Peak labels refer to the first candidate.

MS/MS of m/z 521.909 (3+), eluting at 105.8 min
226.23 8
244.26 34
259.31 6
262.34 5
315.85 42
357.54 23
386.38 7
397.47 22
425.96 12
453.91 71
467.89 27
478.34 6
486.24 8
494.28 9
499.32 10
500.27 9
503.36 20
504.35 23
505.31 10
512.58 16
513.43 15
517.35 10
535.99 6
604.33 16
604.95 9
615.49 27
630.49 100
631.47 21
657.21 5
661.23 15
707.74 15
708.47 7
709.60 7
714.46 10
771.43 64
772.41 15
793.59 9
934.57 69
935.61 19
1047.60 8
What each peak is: 244.26: y2+, 357.54: y3+, 517.35: y4+, 259.31: y4++, 630.49: y5+, 315.85: y5++, 793.59: y6+, 397.47: y6++, 425.96: y7++, 535.99: y9++, 494.28: b4+, 657.21: b5+, 714.46: b6+, 771.43: b7+, 386.38: b7++, 934.57: b8+, 467.89: b8++, 1047.60: b9+, 709.60: b12++, 499.32: y4-H2O+, 604.33: b10++ or y10++, 661.23: b11++ or y11++, 631.47: y5+ isotope, 772.41: b7+ isotope, 935.61: b8+ isotope
Leading candidate: C[Pyro-carbamidomethyl]VNHYGGYLC[Carbamidomethyl]LPK 75%
Measured neutral mass: 1562.705 Da

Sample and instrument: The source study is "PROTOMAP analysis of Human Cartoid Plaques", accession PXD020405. Sampled organism(s): Homo sapiens. Digestion protease: trypsin. The data were collected using CID fragmentation. MS2 resolution: low (0.5 m/z tolerance).